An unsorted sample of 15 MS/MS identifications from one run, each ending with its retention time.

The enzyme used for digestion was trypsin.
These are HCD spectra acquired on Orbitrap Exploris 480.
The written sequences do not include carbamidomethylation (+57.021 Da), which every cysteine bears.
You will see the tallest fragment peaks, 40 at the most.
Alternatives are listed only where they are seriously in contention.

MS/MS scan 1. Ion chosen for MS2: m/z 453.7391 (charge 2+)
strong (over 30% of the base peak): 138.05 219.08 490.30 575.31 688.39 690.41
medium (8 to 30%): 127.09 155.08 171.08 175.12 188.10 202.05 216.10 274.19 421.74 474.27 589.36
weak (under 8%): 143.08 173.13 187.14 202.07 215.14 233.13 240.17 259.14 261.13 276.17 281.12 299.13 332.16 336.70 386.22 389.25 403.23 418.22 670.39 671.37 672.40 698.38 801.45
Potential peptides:
* AM(ox)ITAEVR: almost certain
Matched peaks:
| m/z | ion |
|---|---|
| 155.08 | b2-CH4SO |
| 175.12 | y1 |
| 187.14 | internal IT-CO |
| 215.14 | internal IT |
| 219.08 | b2 |
| 233.13 | internal M(ox)I-CO |
| 261.13 | internal M(ox)I |
| 274.19 | y2 |
| 332.16 | b3 |
| 386.22 | y7-CH4SO++ |
| 403.23 | y3 |
| 418.22 | y7++ |
| 421.74 | precursor-CH4SO++ |
| 474.27 | y4 |
| 575.31 | y5 |
| 670.39 | y6-H2O |
| 671.37 | y6-NH3 |
| 688.39 | y6 |
Probable second peptide in the scan: NTTVTLTR [z=2] - b2 216.10, y2 276.17, y3 389.25, y4 490.30, y5 589.36, y6 690.41
Eluted at 16.0 min

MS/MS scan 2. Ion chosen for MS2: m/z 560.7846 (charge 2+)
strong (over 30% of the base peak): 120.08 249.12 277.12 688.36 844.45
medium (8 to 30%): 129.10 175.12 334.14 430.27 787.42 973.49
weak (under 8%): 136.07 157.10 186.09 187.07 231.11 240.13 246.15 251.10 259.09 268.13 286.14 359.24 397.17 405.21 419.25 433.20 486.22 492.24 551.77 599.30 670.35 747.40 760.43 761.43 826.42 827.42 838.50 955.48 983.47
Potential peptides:
* FEGVEEALAR: almost certain
Matched peaks:
| m/z | ion |
|---|---|
| 120.08 | F immonium |
| 129.10 | internal GV-CO |
| 157.10 | internal GV |
| 175.12 | y1 |
| 187.07 | internal EG |
| 246.15 | y2 |
| 249.12 | a2 |
| 259.09 | internal EE |
| 268.13 | internal EGV-H2O |
| 277.12 | b2 |
| 286.14 | internal EGV |
| 334.14 | b3 |
| 359.24 | y3 |
| 405.21 | a4 |
| 430.27 | y4 |
| 433.20 | b4 |
| 551.77 | precursor-H2O++ |
| 670.35 | y6-H2O |
| 688.36 | y6 |
| 787.42 | y7 |
| 827.42 | y8-NH3 |
| 844.45 | y8 |
| 955.48 | y9-H2O |
| 973.49 | y9 |
Eluted at 31.4 min

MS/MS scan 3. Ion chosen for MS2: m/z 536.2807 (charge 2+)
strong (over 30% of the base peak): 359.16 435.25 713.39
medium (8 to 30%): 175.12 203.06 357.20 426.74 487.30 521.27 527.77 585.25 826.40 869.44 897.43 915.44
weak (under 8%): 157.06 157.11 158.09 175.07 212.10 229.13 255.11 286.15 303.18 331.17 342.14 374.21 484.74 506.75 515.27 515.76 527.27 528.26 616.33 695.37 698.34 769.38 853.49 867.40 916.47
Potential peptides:
* SDRPELAGAR: almost certain
Matched peaks:
| m/z | ion |
|---|---|
| 157.11 | y1-H2O |
| 158.09 | y1-NH3 |
| 175.07 | a2 |
| 175.12 | y1 |
| 203.06 | b2 |
| 229.13 | y2-NH3 |
| 286.15 | y3-NH3 |
| 303.18 | y3 |
| 331.17 | a3 |
| 342.14 | b3-NH3 |
| 357.20 | y7++ |
| 359.16 | b3 |
| 374.21 | y4 |
| 426.74 | y8-NH3++ |
| 435.25 | y8++ |
| 487.30 | y5 |
| 527.27 | precursor-H2O++ |
| 527.77 | precursor-NH3++ |
| 585.25 | b5 |
| 616.33 | y6 |
| 695.37 | y7-H2O |
| 698.34 | b6 |
| 713.39 | y7 |
| 769.38 | b7 |
| 826.40 | b8 |
| 869.44 | a9 |
| 897.43 | b9 |
Eluted at 12.8 min

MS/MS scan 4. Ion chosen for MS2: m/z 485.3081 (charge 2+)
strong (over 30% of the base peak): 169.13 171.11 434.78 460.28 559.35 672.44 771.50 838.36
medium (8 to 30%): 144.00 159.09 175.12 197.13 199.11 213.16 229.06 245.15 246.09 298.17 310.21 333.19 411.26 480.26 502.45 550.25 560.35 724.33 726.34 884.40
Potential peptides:
* TPVLVLTAR: almost certain
Matched peaks:
| m/z | ion |
|---|---|
| 169.13 | internal PV-CO |
| 171.11 | a2 |
| 175.12 | y1 |
| 197.13 | internal PV |
| 199.11 | b2 |
| 213.16 | internal VL |
| 298.17 | b3 |
| 310.21 | internal PVL |
| 411.26 | b4 |
| 434.78 | y8++ |
| 460.28 | y4 |
| 559.35 | y5 |
| 672.44 | y6 |
| 771.50 | y7 |
Eluted at 32.2 min

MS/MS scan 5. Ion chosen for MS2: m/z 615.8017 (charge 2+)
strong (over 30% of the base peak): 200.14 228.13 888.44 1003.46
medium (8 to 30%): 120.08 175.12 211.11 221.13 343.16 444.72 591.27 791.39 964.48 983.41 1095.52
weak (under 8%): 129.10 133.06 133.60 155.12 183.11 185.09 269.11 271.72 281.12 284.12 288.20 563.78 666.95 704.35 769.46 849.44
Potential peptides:
* NLDPSLEESAR: almost certain
Matched peaks:
| m/z | ion |
|---|---|
| 175.12 | y1 |
| 185.09 | internal PS |
| 200.14 | a2 |
| 211.11 | b2-NH3 |
| 228.13 | b2 |
| 343.16 | b3 |
| 444.72 | y8++ |
| 591.27 | y5 |
| 704.35 | y6 |
| 791.39 | y7 |
| 888.44 | y8 |
| 1003.46 | y9 |
Eluted at 22.9 min

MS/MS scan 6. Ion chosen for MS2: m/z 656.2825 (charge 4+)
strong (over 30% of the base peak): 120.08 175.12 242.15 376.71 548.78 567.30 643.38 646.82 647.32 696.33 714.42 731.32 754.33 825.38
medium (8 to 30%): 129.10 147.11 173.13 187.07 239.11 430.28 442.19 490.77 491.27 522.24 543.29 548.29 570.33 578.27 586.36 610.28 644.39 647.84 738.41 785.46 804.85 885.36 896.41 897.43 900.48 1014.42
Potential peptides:
* THLGSEEMEFSESDFAEEPTHGR: almost certain
Matched peaks:
| m/z | ion |
|---|---|
| 120.08 | F immonium |
| 175.12 | y1 |
| 239.11 | b2 |
| 522.24 | y9++ |
| 567.30 | y5 |
| 696.33 | y6 |
| 731.32 | y13++ |
| 754.33 | b7 |
| 804.85 | y14++ |
| 825.38 | y7 |
| 885.36 | b8 |
| 896.41 | y8 |
| 1014.42 | b9 |
Eluted at 33.1 min

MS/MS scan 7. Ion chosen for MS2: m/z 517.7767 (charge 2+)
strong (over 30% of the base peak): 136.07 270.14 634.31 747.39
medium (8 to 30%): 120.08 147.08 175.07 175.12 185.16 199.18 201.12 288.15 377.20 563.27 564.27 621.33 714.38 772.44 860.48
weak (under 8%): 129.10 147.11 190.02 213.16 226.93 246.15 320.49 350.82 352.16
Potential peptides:
* SSLIAWMAR: almost certain
Matched peaks:
| m/z | ion |
|---|---|
| 147.08 | a2 |
| 175.07 | b2 |
| 175.12 | y1 |
| 201.12 | internal SL |
| 246.15 | y2 |
| 270.14 | b3-H2O |
| 288.15 | b3 |
| 377.20 | y3 |
| 563.27 | y4 |
| 634.31 | y5 |
| 747.39 | y6 |
| 860.48 | y7 |
Eluted at 43.3 min

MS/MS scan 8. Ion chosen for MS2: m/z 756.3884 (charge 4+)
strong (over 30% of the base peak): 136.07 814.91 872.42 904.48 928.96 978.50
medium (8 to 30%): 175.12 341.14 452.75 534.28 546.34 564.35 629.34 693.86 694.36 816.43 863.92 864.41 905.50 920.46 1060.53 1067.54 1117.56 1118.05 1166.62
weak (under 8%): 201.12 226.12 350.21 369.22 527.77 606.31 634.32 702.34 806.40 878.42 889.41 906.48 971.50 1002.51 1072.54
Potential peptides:
* VLHTLPQDYVIDNQEGVREPLGMSGVR: almost certain
Matched peaks:
| m/z | ion |
|---|---|
| 136.07 | Y immonium |
| 175.12 | y1 |
| 226.12 | internal PQ |
| 341.14 | internal PQD |
| 350.21 | b3 |
| 452.75 | b8++ |
| 534.28 | b9++ |
| 546.34 | b5-H2O |
| 564.35 | b5 |
| 606.31 | y6 |
| 629.34 | y12++ |
| 693.86 | y13++ |
| 694.36 | y13++ isotope |
| 702.34 | y7-NH3 |
| 806.40 | y15-NH3++ |
| 814.91 | y15++ |
| 816.43 | y8 |
| 863.92 | y16-NH3++ |
| 872.42 | y16++ |
| 904.48 | b8 |
| 920.46 | y17-NH3++ |
| 928.96 | y17++ |
| 978.50 | y18++ |
| 1067.54 | b9 |
| 1117.56 | y20++ |
| 1118.05 | y20++ isotope |
| 1166.62 | b10 |
Eluted at 38.9 min

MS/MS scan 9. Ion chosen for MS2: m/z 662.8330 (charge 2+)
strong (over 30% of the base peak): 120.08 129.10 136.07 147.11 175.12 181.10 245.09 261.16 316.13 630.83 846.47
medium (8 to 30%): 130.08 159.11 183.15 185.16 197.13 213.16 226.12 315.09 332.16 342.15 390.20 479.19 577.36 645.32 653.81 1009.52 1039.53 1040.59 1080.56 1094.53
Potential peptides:
* M(ox)PAYPFLVENK: almost certain
Matched peaks:
| m/z | ion |
|---|---|
| 120.08 | F immonium |
| 129.10 | y1-H2O |
| 130.08 | y1-NH3 |
| 136.07 | Y immonium |
| 147.11 | y1 |
| 181.10 | b2-CH4SO |
| 185.16 | internal LV-CO |
| 213.16 | internal LV |
| 245.09 | b2 |
| 261.16 | y2 |
| 316.13 | b3 |
| 332.16 | internal PAY |
| 390.20 | y3 |
| 479.19 | b4 |
| 630.83 | precursor-CH4SO++ |
| 846.47 | y7 |
| 1009.52 | y8 |
| 1080.56 | y9 |
Eluted at 36.3 min

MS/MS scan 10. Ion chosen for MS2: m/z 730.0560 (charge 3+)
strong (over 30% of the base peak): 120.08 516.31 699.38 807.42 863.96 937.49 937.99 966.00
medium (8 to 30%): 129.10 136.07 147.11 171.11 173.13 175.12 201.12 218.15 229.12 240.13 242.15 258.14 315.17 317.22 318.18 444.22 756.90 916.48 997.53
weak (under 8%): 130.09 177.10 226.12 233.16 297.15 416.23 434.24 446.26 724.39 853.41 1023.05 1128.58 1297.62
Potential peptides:
* GSLGFLTDIRPDELEVEVAK: almost certain
Matched peaks:
| m/z | ion |
|---|---|
| 120.08 | F immonium |
| 129.10 | y1-H2O |
| 130.09 | y1-NH3 |
| 147.11 | y1 |
| 171.11 | internal LG |
| 201.12 | y2-NH3 |
| 218.15 | y2 |
| 229.12 | internal DI |
| 240.13 | b3-H2O |
| 258.14 | b3 |
| 297.15 | b4-H2O |
| 315.17 | b4 |
| 317.22 | y3 |
| 318.18 | internal LGF |
| 444.22 | b5-H2O |
| 446.26 | y4 |
| 699.38 | y12++ |
| 756.90 | y13++ |
| 807.42 | y14++ |
| 863.96 | y15++ |
| 937.49 | y16++ |
| 937.99 | y16++ isotope |
| 966.00 | y17++ |
| 1128.58 | y10 |
Eluted at 50.4 min

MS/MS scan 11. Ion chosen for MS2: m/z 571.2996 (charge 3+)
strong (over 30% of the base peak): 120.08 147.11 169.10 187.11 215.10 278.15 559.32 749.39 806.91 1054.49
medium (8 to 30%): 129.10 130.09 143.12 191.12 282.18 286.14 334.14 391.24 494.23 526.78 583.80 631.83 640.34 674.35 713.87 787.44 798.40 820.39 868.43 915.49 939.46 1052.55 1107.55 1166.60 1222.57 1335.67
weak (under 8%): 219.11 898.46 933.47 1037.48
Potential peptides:
* VDAFLNHQIDPALMK: almost certain
Matched peaks:
| m/z | ion |
|---|---|
| 120.08 | F immonium |
| 129.10 | y1-H2O |
| 130.09 | y1-NH3 |
| 147.11 | y1 |
| 169.10 | internal PA |
| 187.11 | a2 |
| 191.12 | internal AF-CO |
| 215.10 | b2 |
| 219.11 | internal AF |
| 278.15 | y2 |
| 282.18 | internal PAL |
| 286.14 | b3 |
| 334.14 | internal DAF |
| 391.24 | y3 |
| 494.23 | internal HQID |
| 526.78 | y9++ |
| 559.32 | y5 |
| 583.80 | y10++ |
| 631.83 | y11-NH3++ |
| 640.34 | y11++ |
| 674.35 | y6 |
| 713.87 | y12++ |
| 749.39 | y13++ |
| 787.44 | y7 |
| 798.40 | y14-NH3++ |
| 806.91 | y14++ |
| 898.46 | y8-NH3 |
| 915.49 | y8 |
| 1052.55 | y9 |
| 1166.60 | y10 |
Eluted at 38.4 min

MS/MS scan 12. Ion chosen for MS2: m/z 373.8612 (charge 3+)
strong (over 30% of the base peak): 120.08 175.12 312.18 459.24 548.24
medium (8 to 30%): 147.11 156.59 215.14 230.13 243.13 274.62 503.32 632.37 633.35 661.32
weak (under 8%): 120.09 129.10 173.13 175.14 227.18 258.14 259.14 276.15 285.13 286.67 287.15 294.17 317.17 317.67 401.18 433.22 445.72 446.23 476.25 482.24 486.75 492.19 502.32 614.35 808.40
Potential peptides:
* FREDLFHR: almost certain
Matched peaks:
| m/z | ion |
|---|---|
| 120.08 | F immonium |
| 156.59 | y2++ |
| 175.12 | y1 |
| 230.13 | y3++ |
| 274.62 | b4++ |
| 285.13 | internal FH |
| 286.67 | y4++ |
| 287.15 | b2-NH3 |
| 294.17 | y2-H2O |
| 312.18 | y2 |
| 401.18 | internal RED |
| 433.22 | b3 |
| 459.24 | y3 |
| 486.75 | y7++ |
| 548.24 | b4 |
| 661.32 | b5 |
| 808.40 | b6 |
Eluted at 24.2 min

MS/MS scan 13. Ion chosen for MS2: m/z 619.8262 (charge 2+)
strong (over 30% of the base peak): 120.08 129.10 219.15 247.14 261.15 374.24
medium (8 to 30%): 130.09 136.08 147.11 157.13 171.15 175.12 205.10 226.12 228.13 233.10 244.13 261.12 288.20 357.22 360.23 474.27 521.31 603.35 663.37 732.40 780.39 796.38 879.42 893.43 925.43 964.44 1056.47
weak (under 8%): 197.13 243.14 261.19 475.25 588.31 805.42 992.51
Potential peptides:
* FVLM(ox)ATEGLNK: almost certain
Matched peaks:
| m/z | ion |
|---|---|
| 120.08 | F immonium |
| 129.10 | y1-H2O |
| 130.09 | y1-NH3 |
| 147.11 | y1 |
| 219.15 | a2 |
| 228.13 | internal LN |
| 243.14 | y2-H2O |
| 244.13 | y2-NH3 |
| 247.14 | b2 |
| 261.15 | y2 |
| 357.22 | y3-NH3 |
| 360.23 | b3 |
| 374.24 | y3 |
| 879.42 | y8 |
| 992.51 | y9 |
Eluted at 32.0 min

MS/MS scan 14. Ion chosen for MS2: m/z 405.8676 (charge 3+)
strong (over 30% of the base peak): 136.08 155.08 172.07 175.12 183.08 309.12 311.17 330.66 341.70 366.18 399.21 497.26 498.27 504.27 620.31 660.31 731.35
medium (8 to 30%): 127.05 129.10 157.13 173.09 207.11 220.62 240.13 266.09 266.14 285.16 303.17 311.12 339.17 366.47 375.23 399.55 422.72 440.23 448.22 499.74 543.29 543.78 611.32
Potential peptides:
* EAGNLAYGHQR: almost certain
Matched peaks:
| m/z | ion |
|---|---|
| 136.08 | Y immonium |
| 172.07 | internal GN |
| 173.09 | a2 |
| 175.12 | y1 |
| 183.08 | b2-H2O |
| 220.62 | y3++ |
| 303.17 | y2 |
| 330.66 | y5++ |
| 339.17 | y9+++ |
| 366.18 | y6++ |
| 422.72 | y7++ |
| 440.23 | y3 |
| 497.26 | y4 |
| 499.74 | y9-NH3++ |
| 660.31 | y5 |
| 731.35 | y6 |
Eluted at 12.4 min

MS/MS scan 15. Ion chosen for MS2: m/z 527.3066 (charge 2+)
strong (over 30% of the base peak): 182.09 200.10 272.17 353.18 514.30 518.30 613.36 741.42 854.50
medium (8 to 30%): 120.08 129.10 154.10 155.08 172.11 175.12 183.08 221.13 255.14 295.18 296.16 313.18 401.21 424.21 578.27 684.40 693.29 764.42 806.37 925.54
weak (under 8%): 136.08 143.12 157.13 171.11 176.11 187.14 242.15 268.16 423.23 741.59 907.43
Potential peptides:
* QALGAVIEPR: almost certain
Matched peaks:
| m/z | ion |
|---|---|
| 143.12 | internal LG-CO |
| 171.11 | internal LG |
| 172.11 | a2 |
| 175.12 | y1 |
| 182.09 | b2-H2O |
| 183.08 | b2-NH3 |
| 200.10 | b2 |
| 242.15 | internal ALG |
| 255.14 | y2-NH3 |
| 272.17 | y2 |
| 295.18 | b3-H2O |
| 296.16 | b3-NH3 |
| 313.18 | b3 |
| 353.18 | b4-NH3 |
| 401.21 | y3 |
| 423.23 | b5-H2O |
| 424.21 | b5-NH3 |
| 514.30 | y4 |
| 518.30 | precursor-H2O++ |
| 613.36 | y5 |
| 684.40 | y6 |
| 741.42 | y7 |
| 764.42 | b8-H2O |
| 854.50 | y8 |
| 925.54 | y9 |
Eluted at 26.7 min